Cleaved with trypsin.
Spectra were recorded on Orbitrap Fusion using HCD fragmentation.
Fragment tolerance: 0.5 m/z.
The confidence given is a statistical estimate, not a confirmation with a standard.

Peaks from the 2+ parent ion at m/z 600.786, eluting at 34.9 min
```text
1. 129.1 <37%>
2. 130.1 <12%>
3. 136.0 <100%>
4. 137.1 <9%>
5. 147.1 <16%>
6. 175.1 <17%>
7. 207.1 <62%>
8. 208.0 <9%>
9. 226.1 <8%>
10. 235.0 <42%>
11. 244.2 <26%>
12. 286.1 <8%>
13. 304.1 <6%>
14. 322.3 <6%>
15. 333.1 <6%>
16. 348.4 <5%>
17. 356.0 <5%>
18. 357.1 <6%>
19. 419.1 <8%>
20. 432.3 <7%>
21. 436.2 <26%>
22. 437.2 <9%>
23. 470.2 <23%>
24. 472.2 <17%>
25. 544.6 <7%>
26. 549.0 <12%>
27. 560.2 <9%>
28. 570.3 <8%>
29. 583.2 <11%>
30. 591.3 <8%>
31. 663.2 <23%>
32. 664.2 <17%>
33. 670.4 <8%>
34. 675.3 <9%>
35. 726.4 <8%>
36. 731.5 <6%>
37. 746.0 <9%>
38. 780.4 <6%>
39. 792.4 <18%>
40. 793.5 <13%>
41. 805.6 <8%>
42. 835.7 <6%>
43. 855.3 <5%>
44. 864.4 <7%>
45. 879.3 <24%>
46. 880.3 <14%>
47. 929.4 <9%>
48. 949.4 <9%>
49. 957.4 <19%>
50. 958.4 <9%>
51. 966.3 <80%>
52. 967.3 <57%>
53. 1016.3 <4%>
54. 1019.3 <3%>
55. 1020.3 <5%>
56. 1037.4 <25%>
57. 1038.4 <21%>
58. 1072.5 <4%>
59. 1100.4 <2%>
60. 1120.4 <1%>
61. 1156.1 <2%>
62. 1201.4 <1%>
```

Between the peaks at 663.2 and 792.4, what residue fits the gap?
The separation is 129.2, consistent with glutamate (E) at residue mass 129.0.

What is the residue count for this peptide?
A total of 10 residues.

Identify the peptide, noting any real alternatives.
  YASSENIFNR - 99%

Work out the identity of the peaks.
966.3 y8
207.1 a2
967.3 y8 13C
235.0 b2
436.2 y3
1037.4 y9
879.3 y7
663.2 y5
792.4 y6
175.1 y1
880.3 y7 13C
549.0 y4
437.2 y3 13C
419.1 y3-NH3
304.1 b3-H2O
1020.3 y9-NH3
1019.3 y9-H2O

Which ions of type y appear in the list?
y1, y3, y4, y5, y6, y7, y8 and y9.